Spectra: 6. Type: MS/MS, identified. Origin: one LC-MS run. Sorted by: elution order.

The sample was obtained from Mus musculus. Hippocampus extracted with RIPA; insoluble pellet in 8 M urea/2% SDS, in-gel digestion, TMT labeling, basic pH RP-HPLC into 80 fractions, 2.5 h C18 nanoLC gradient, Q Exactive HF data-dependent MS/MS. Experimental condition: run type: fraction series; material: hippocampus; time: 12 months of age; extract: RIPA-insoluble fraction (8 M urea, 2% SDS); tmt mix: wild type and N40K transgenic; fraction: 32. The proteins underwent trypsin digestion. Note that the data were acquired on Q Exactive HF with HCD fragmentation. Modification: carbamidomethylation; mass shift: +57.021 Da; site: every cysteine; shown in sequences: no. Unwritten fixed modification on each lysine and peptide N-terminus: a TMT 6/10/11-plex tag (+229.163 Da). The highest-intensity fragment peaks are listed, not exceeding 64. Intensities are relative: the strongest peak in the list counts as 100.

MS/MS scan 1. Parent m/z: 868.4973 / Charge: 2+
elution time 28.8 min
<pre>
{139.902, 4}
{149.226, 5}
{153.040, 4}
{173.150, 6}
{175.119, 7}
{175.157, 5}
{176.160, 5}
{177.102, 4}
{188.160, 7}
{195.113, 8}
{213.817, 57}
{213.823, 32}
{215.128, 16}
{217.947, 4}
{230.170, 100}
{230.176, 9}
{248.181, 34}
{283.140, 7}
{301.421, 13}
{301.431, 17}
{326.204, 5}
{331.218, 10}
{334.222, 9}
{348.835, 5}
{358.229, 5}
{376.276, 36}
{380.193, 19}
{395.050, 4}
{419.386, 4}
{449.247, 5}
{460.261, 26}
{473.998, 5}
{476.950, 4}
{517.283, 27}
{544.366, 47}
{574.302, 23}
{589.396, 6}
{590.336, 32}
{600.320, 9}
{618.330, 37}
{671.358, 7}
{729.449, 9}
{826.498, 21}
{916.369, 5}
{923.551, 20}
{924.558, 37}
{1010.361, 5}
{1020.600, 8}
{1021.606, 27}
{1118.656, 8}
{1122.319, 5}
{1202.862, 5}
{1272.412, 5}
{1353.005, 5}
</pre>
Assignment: TEGTPPPPGQPAK with an M+1 precursor [0.99]
Marked peaks: tag ion (230.170), int PGQ (283.140), b1 (331.218), y1 (376.276), int PPGQ (380.193), b2 (460.261), b3 (517.283), y3 (544.366), int PPPPGQ (574.302), a4 (590.336), b4-H2O (600.320), b4 (618.330), y5 (729.449), y6 (826.498), y7 (923.551), y7 M+1 (924.558), y8 (1020.600), y8 M+1 (1021.606)

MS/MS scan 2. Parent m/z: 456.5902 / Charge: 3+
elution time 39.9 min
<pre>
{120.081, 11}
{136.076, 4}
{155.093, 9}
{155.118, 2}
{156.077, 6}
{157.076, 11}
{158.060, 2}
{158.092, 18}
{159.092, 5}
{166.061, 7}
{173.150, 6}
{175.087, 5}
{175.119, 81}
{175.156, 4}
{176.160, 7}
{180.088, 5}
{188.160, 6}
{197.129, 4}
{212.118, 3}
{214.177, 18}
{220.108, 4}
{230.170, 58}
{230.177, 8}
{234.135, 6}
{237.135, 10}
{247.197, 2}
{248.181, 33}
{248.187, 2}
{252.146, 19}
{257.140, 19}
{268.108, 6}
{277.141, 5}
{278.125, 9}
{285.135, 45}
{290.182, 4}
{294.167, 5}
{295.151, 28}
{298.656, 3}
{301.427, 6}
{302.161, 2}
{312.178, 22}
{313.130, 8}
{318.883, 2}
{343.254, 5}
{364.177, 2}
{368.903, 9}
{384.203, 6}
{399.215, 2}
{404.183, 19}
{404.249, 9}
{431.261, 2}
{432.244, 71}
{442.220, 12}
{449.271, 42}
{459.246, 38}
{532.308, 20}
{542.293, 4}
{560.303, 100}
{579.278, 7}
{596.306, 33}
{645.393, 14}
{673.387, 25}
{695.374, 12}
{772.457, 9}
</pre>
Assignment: W(ox)QIVHFHR [0.90]
Marked peaks: immonium F (120.081), y1-NH3 (158.092), immonium W (159.092), y1 (175.119), tag ion (230.170), int VH (237.135), int HF-CO (257.140), int HF (285.135), y2-H2O (294.167), y2-NH3 (295.151), y4++ (298.656), y2 (312.178), int VHF (384.203), a1 (404.249), b1 (432.244), y3-NH3 (442.220), y3 (459.246), a2 (532.308), b2-H2O (542.293), b2 (560.303), y4-NH3 (579.278), y4 (596.306), a3 (645.393), b3 (673.387), y5 (695.374), b4 (772.457)

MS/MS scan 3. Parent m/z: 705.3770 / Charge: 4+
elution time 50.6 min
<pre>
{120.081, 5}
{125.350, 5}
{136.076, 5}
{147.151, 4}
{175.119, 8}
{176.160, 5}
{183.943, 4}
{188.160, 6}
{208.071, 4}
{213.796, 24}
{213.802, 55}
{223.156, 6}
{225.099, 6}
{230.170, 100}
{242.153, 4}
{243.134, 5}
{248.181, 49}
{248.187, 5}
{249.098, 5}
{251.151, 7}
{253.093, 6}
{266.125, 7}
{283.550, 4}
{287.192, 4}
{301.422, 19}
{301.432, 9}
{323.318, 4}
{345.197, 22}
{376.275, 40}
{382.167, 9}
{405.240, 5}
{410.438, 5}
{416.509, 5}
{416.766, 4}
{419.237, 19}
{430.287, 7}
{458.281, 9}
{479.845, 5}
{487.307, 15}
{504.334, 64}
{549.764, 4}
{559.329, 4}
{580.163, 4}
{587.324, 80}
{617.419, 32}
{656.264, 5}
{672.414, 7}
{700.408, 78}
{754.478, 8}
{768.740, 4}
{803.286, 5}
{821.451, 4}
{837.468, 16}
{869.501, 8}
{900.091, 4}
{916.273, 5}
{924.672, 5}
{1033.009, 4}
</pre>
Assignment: DIELHLESSSHQETLDHIQK with an M+1 precursor [0.98]
Marked peaks: int LH-CO (223.156), int SH (225.099), tag ion (230.170), int IE (243.134), int LH (251.151), int DH (253.093), int HQ (266.125), b1 (345.197), y1 (376.275), b5++ (419.237), a2 (430.287), b2 (458.281), y2-NH3 (487.307), y2 (504.334), a3 (559.329), b3 (587.324), y3 (617.419), a4 (672.414), b4 (700.408), y4 (754.478), b5 (837.468), y5 (869.501)

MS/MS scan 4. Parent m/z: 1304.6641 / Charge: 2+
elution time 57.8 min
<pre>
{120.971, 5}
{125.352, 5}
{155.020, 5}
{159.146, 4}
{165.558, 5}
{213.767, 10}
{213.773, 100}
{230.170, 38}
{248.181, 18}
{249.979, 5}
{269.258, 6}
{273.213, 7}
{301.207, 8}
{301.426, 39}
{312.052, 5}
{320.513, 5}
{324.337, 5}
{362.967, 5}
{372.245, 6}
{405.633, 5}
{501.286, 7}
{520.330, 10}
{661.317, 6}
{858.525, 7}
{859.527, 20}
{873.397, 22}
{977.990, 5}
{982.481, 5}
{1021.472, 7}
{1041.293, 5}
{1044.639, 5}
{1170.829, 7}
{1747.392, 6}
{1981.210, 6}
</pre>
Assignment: AAECPDFPVSSAEGTPIQGSK with an M+2 precursor [0.90]
Marked peaks: tag ion (230.170), a1 (273.213), b1 (301.207), b2 (372.245), b3 (501.286), y3 (520.330), b4 (661.317), y6 (858.525), y6 M+1 (859.527), b6 (873.397)

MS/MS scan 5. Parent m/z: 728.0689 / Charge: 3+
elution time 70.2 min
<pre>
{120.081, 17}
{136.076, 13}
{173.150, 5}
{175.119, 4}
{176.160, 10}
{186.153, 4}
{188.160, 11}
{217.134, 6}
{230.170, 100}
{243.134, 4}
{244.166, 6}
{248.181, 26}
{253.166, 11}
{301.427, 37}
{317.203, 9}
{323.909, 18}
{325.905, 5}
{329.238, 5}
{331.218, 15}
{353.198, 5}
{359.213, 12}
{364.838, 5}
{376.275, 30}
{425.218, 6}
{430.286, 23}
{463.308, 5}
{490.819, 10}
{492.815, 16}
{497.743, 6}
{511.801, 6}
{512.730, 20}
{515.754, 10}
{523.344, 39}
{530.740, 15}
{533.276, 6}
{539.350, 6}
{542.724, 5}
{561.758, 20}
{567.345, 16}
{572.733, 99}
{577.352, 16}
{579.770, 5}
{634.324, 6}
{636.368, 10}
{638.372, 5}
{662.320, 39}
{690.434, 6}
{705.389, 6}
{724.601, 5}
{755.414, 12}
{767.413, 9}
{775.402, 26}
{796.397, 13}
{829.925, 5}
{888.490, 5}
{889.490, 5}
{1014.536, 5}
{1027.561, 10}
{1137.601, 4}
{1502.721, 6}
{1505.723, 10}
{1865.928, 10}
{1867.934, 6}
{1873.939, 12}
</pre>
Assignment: ESSELLRIEQEDFK with an M+1 precursor [0.99]
Marked peaks: immonium F (120.081), tag ion (230.170), a1 (331.218), b1 (359.213), y1 (376.275), y2 (523.344), b3 (533.276), a4 (634.324), y3 (638.372), b4 (662.320), y4 (767.413), b5 (775.402), b12++ (829.925), b6 (888.490), b6 M+1 (889.490), b7-NH3 (1027.561), y7 (1137.601)

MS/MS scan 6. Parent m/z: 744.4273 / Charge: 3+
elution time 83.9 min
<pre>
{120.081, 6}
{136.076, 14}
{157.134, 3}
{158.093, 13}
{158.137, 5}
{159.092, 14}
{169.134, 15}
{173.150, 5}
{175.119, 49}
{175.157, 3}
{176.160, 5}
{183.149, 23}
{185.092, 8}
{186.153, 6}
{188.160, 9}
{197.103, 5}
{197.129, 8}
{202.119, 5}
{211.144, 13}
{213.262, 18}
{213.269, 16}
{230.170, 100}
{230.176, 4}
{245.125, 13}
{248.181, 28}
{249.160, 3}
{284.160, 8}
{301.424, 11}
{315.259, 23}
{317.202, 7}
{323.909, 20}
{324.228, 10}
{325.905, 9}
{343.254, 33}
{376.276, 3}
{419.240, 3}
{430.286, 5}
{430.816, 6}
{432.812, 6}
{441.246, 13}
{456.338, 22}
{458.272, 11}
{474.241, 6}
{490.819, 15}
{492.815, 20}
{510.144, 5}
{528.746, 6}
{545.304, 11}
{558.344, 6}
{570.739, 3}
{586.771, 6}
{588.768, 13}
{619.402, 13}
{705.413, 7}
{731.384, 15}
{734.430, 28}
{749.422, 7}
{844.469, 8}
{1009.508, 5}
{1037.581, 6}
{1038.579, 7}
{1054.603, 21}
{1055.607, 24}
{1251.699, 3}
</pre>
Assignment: ILYDQTGRPILWSPVSR with an M+1 precursor [0.98]
Marked peaks: immonium Y (136.076), y1-NH3 (158.093), immonium W (159.092), y1 (175.119), tag ion (230.170), y2-NH3 (245.125), int SPV (284.160), a1 (315.259), int PIL (324.228), b1 (343.254), y4-NH3 (441.246), b2 (456.338), y4 (458.272), y5 (545.304), b3 (619.402), y6 (731.384), b4 (734.430), y7 (844.469), y9-NH3 (1037.581), y9-NH3 M+1 (1038.579), y9 (1054.603), y9 M+1 (1055.607)